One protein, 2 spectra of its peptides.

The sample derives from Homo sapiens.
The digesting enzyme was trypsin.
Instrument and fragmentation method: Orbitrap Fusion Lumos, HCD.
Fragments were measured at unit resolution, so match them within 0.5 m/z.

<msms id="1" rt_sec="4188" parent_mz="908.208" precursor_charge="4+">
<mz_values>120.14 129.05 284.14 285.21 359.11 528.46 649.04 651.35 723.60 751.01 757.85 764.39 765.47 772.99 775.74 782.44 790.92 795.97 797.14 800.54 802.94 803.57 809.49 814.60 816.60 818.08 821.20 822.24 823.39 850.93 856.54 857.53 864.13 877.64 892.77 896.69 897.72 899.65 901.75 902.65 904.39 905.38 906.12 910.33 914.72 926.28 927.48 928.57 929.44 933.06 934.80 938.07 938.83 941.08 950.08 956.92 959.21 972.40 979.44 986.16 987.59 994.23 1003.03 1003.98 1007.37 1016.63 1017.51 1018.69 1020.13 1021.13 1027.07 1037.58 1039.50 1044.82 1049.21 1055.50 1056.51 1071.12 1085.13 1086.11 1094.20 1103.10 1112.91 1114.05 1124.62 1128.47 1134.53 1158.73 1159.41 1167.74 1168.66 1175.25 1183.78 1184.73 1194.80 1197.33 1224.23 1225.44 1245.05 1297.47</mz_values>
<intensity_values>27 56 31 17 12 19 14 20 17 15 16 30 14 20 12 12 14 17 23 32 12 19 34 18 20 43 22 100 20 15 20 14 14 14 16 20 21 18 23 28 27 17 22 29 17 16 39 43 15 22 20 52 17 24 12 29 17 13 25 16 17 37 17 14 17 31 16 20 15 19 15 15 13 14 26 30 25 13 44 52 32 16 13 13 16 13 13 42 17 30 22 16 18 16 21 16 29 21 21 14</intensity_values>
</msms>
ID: LVRPEVDVMCTAFHDNEETFLKKYLYEIAR [almost certain]
Matched peaks: immonium F at 120.14 | y3+ at 359.11 | y8++ at 528.46 | y5+ at 651.35 | y6+ at 764.39 | y6+ M+1 at 765.47 | b7+ at 809.49 | b16++ at 914.72 | y7+ at 927.48 | y15++ at 959.21 | b25+++ at 994.23 | y16++ at 1016.63 | y8-H2O+ at 1037.58 | b9+ at 1039.50 | y8+ at 1055.50 | y8+ M+1 at 1056.51 | y17++ at 1085.13 | b19++ at 1094.20 | b10-H2O+ at 1124.62 | y18++ at 1158.73 | b20++ at 1167.74 | y9+ at 1183.78 | y9+ M+1 at 1184.73 | b21++ at 1224.23

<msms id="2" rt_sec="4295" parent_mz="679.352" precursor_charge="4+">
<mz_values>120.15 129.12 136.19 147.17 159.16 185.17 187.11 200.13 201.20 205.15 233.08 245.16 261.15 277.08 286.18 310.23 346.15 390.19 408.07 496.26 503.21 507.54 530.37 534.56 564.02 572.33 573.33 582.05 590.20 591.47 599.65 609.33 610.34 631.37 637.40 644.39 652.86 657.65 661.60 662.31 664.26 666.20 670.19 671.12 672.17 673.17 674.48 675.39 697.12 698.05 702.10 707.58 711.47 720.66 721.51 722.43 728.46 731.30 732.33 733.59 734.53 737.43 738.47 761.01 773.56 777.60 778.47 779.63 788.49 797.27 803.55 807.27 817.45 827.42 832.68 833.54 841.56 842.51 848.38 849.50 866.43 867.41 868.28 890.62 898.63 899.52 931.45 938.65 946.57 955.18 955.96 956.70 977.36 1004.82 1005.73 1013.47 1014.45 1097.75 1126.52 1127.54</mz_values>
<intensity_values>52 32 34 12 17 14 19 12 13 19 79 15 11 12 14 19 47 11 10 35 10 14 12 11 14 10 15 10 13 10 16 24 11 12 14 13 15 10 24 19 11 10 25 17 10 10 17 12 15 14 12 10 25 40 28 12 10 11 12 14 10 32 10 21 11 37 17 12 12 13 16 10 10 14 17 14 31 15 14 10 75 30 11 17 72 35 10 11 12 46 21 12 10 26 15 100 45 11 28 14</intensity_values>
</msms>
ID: EDYLSVVLNQLC(cam)VLHEKTPVSDR [almost certain]
Matched peaks: immonium Y at 136.19 | b2+ at 245.16 | b3+ at 408.07 | b4-H2O+ at 503.21 | y5+ at 573.33 | b5-H2O+ at 590.20 | y6+ at 674.48 | y12++ at 720.66 | y13++ at 777.60 | y14++ at 841.56 | y15++ at 898.63 | y8+ at 931.45 | y16++ at 955.18 | y17++ at 1004.82 | y19++ at 1097.75

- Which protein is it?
  Albumin (ALB, P02768).

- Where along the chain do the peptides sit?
  LVRPEVDVMCTAFHDNEETFLKKYLYEIAR (139-168), EDYLSVVLNQLCVLHEKTPVSDR (474-496).

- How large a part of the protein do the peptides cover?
  The covered part amounts to 53 of 609 residues (9%).